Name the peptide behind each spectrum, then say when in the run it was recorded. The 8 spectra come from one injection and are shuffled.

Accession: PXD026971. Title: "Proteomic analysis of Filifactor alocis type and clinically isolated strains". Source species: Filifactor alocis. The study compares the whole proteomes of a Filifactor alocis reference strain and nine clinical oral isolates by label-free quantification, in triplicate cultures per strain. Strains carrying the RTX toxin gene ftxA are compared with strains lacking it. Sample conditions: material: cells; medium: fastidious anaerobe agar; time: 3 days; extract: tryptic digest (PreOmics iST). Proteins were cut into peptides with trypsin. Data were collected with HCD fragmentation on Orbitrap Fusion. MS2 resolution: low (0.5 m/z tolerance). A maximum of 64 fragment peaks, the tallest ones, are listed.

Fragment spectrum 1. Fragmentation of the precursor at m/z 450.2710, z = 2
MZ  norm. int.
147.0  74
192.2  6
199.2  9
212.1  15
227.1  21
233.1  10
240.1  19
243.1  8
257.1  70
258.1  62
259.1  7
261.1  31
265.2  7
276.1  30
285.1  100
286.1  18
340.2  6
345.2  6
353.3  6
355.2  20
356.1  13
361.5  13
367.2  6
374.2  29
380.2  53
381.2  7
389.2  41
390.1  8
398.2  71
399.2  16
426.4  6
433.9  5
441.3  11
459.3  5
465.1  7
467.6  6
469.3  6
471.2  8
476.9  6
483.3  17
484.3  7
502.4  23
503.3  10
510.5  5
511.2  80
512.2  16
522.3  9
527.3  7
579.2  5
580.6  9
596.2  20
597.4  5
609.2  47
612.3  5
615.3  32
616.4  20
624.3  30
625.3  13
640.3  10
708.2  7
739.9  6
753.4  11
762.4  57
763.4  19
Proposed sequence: HFIILEK
Confidence in the match: confident
Fragment matches: y_1 = 147.0 | y_2 = 276.1 | y_3 = 389.2 | y_4 = 502.4 | y_5 = 615.3 | y_6 = 762.4 | b_2 = 285.1 | b_3 = 398.2 | b_4 = 511.2 | b_5 = 624.3 | b_6 = 753.4 | b_3-H2O = 380.2 | a_2 = 257.1 | a_4 = 483.3 | parent-H2O(2+) = 441.3 | b_3-H2O+i = 381.2 | y_3+i = 390.1 | b_3+i = 399.2 | y_4+i = 503.3 | b_4+i = 512.2 | b_5+i = 625.3 | y_6+i = 763.4
Eluted at 45.7 min

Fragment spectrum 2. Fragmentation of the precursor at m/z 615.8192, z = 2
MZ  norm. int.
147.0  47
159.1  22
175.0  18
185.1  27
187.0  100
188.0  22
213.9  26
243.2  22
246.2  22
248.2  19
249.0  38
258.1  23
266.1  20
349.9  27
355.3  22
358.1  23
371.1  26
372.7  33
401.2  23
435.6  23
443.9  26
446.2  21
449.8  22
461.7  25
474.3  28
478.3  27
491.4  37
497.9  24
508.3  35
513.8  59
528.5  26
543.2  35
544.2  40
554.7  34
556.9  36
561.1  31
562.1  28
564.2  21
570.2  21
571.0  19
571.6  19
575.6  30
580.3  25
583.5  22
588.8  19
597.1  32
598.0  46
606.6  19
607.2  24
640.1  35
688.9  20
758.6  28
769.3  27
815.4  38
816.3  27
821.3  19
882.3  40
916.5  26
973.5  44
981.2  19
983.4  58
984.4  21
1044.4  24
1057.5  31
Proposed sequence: GEAGTGDVVQAVK
Confidence in the match: confident
Fragment matches: y_1 = 147.0 | y_2 = 246.2 | y_5 = 544.2 | y_7 = 758.6 | y_8 = 815.4 | y_9 = 916.5 | y_10 = 973.5 | y_11 = 1044.4 | b_2 = 187.0 | b_3 = 258.1 | b_7-H2O = 570.2 | a_2 = 159.1 | parent-H2O(2+) = 606.6
Eluted at 40.5 min

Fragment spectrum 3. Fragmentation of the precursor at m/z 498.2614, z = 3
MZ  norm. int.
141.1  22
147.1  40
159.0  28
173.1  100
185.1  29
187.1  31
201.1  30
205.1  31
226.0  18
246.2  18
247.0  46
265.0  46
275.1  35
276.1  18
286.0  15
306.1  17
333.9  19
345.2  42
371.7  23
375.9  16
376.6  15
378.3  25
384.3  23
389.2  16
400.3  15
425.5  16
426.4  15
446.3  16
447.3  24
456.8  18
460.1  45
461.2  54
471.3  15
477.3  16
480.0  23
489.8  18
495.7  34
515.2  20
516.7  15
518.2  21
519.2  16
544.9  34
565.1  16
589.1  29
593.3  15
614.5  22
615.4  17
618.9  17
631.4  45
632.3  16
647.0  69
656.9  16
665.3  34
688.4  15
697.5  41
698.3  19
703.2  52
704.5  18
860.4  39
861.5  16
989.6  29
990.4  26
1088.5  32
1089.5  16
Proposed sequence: VTGM[+15.9949]VETQGLGEKK
Confidence in the match: confident
Fragment matches: y_1 = 147.1 | y_2 = 275.1 | y_4 = 461.2 | y_6 = 631.4 | y_8 = 860.4 | y_9 = 989.6 | y_9(2+) = 495.7 | y_10 = 1088.5 | y_10(2+) = 544.9 | y_12(2+) = 647.0 | y_13(2+) = 697.5 | b_2 = 201.1 | b_9(2+) = 460.1 | b_10(2+) = 516.7 | y_13-H2O(2+) = 688.4 | a_2 = 173.1 | y_6+i = 632.3 | y_8+i = 861.5
Eluted at 28.2 min

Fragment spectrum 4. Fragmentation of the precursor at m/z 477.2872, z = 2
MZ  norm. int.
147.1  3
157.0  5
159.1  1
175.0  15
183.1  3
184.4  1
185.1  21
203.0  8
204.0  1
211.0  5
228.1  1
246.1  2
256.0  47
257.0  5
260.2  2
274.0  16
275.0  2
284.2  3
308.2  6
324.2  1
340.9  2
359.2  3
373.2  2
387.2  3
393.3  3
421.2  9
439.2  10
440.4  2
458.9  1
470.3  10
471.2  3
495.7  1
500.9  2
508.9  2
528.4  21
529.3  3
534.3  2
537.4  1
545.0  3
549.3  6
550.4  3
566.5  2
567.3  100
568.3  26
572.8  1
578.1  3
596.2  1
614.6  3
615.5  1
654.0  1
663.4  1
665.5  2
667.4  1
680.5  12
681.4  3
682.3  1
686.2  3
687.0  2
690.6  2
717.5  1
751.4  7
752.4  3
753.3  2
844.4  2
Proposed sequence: DSAIPPLLK
Confidence in the match: confident
Fragment matches: y_1 = 147.1 | y_2 = 260.2 | y_3 = 373.2 | y_4 = 470.3 | y_5 = 567.3 | y_5(2+) = 284.2 | y_6 = 680.5 | y_7 = 751.4 | b_2 = 203.0 | b_3 = 274.0 | b_4 = 387.2 | y_5-H2O = 549.3 | b_2-H2O = 185.1 | b_3-H2O = 256.0 | a_2 = 175.0 | a_4 = 359.2 | y_4+i = 471.2 | y_5+i = 568.3 | y_6+i = 681.4 | y_7+i = 752.4
Eluted at 69.0 min

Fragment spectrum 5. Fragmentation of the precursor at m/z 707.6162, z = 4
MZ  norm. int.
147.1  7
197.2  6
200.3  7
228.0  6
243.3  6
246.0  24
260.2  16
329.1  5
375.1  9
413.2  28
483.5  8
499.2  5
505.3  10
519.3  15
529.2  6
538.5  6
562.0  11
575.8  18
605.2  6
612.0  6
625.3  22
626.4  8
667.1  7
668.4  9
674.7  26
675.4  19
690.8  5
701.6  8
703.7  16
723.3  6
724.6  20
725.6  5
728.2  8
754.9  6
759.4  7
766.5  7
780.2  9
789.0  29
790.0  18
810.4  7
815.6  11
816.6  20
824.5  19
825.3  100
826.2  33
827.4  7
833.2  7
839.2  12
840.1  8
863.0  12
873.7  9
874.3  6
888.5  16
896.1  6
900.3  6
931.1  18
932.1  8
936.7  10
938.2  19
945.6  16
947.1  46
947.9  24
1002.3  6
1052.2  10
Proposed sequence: KIAADGEGASHLVVVEAQNLPTEHDAR
Confidence in the match: confident
Fragment matches: y_2 = 246.0 | y_6 = 728.2 | y_7 = 825.3 | y_7(2+) = 413.2 | y_8 = 938.2 | y_9 = 1052.2 | y_12(2+) = 690.8 | y_16(2+) = 896.1 | y_25(3+) = 863.0 | b_5 = 499.2 | b_10 = 900.3 | b_11(2+) = 519.3 | b_12(2+) = 575.8 | b_13(2+) = 625.3 | b_14(2+) = 674.7 | b_15(2+) = 724.6 | b_16(2+) = 789.0 | b_17(2+) = 824.5 | b_18(2+) = 888.5 | b_19(2+) = 945.6 | y_2-H2O = 228.0 | b_20(3+) or b_7-NH3 = 668.4 | y_23(3+) or b_17-H2O(2+) = 815.6 | y_15(2+) or y_24(3+) = 839.2 | y_7+i = 826.2
Eluted at 59.4 min

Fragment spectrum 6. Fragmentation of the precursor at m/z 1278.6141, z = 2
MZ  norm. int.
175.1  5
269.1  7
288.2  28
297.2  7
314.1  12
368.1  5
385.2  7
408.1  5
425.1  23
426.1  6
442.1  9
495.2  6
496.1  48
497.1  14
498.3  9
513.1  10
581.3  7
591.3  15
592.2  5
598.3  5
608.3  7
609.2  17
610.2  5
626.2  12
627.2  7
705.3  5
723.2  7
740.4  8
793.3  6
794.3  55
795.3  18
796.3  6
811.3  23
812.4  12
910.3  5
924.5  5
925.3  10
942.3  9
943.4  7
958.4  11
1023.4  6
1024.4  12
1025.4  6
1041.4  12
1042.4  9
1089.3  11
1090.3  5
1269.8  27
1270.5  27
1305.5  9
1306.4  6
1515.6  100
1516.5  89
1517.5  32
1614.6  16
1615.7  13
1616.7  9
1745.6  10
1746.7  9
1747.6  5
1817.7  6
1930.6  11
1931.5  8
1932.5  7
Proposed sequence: QGGAQAINAMVPLSEMFGYSTDLR
Confidence in the match: confident
Fragment matches: y_1 = 175.1 | y_2 = 288.2 | y_5 = 591.3 | y_8 = 958.4 | y_9 = 1089.3 | y_11 = 1305.5 | y_13 = 1515.6 | y_14 = 1614.6 | y_17 = 1930.6 | b_4 = 314.1 | b_5 = 442.1 | b_6 = 513.1 | b_7 = 626.2 | b_8 = 740.4 | b_10 = 942.3 | b_11 = 1041.4 | y_3-H2O = 385.2 | b_4-NH3 = 297.2 | b_5-NH3 = 425.1 | b_6-H2O = 495.2 | b_6-NH3 = 496.1 | b_7-H2O = 608.3 | b_7-NH3 = 609.2 | b_8-NH3 = 723.2 | b_9-NH3 = 794.3 | b_10-H2O = 924.5 | b_10-NH3 = 925.3 | b_11-H2O = 1023.4 | b_11-NH3 = 1024.4 | a_7 = 598.3 | y_7 or b_9 = 811.3 | y_15 or b_17 = 1745.6 | parent-H2O(2+) = 1269.8 | parent-NH3(2+) = 1270.5 | b_5-NH3+i = 426.1 | b_6-NH3+i = 497.1 | y_5+i = 592.2 | b_7-NH3+i = 610.2 | b_9-NH3+i = 795.3 | b_11-NH3+i = 1025.4 | b_11+i = 1042.4 | y_9+i = 1090.3 | y_11+i = 1306.4 | y_13+i = 1516.5 | y_14+i = 1615.7 | y_17+i = 1931.5
Eluted at 104.6 min

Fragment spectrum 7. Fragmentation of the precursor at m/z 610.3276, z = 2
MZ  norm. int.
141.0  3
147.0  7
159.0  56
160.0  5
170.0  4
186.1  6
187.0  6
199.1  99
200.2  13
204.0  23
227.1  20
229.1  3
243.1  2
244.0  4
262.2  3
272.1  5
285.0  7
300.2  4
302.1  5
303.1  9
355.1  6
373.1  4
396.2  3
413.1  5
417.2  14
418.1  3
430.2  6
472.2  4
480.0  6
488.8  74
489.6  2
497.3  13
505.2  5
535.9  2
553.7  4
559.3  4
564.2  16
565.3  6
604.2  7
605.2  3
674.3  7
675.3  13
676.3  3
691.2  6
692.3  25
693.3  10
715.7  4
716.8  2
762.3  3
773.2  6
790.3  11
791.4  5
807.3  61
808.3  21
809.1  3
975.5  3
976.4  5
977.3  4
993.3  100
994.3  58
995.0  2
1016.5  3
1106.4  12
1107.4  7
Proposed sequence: LLWDQFNVGK
Confidence in the match: confident
Fragment matches: y_1 = 147.0 | y_2 = 204.0 | y_3 = 303.1 | y_4 = 417.2 | y_5 = 564.2 | y_6 = 692.3 | y_7 = 807.3 | y_8 = 993.3 | y_8(2+) = 497.3 | y_9 = 1106.4 | y_9(2+) = 553.7 | b_2 = 227.1 | b_3 = 413.1 | b_8 = 1016.5 | y_2-H2O = 186.1 | y_2-NH3 = 187.0 | y_3-H2O = 285.0 | y_6-H2O = 674.3 | y_6-NH3 = 675.3 | y_7-NH3 = 790.3 | y_8-H2O = 975.5 | y_8-NH3 = 976.4 | a_2 = 199.1 | imm. W = 159.0 | y_4+i = 418.1 | y_5+i = 565.3 | y_6-NH3+i = 676.3 | y_6+i = 693.3 | y_7-NH3+i = 791.4 | y_7+i = 808.3 | y_8-NH3+i = 977.3 | y_8+i = 994.3 | y_9+i = 1107.4
Eluted at 82.1 min

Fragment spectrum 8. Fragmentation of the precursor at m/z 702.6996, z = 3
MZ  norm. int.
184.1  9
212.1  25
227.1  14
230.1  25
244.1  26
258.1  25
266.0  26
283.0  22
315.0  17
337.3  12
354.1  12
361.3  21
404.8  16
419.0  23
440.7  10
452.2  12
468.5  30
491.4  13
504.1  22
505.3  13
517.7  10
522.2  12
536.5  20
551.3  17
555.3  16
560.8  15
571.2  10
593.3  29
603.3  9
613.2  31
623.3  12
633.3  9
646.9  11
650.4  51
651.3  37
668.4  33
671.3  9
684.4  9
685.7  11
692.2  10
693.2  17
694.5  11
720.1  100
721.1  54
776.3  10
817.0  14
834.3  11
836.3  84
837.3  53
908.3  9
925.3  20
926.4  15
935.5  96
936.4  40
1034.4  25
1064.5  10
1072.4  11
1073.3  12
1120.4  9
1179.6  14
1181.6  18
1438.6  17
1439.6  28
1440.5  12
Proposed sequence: NPAANSIPC[+57.0215]FVVDAVVHAPK
Confidence in the match: confident
Fragment matches: y_2 = 244.1 | y_3 = 315.0 | y_4 = 452.2 | y_5 = 551.3 | y_6 = 650.4 | y_7(2+) = 361.3 | y_8 = 836.3 | y_9 = 935.5 | y_10 = 1034.4 | y_10(2+) = 517.7 | y_11 = 1181.6 | y_12(2+) = 671.3 | y_13 = 1438.6 | y_13(2+) = 720.1 | y_14(2+) = 776.3 | b_2 = 212.1 | b_3 = 283.0 | b_4 = 354.1 | b_6 = 555.3 | b_7 = 668.4 | b_9 = 925.3 | b_10 = 1072.4 | b_13(2+) = 693.2 | y_6-NH3 = 633.3 | b_3-NH3 = 266.0 | b_9-NH3 = 908.3 | b_13-H2O(2+) = 684.4 | a_2 = 184.1 | y_2-NH3 or y_4(2+) = 227.1 | y_8+i = 837.3 | b_9+i = 926.4 | y_9+i = 936.4
Eluted at 74.0 min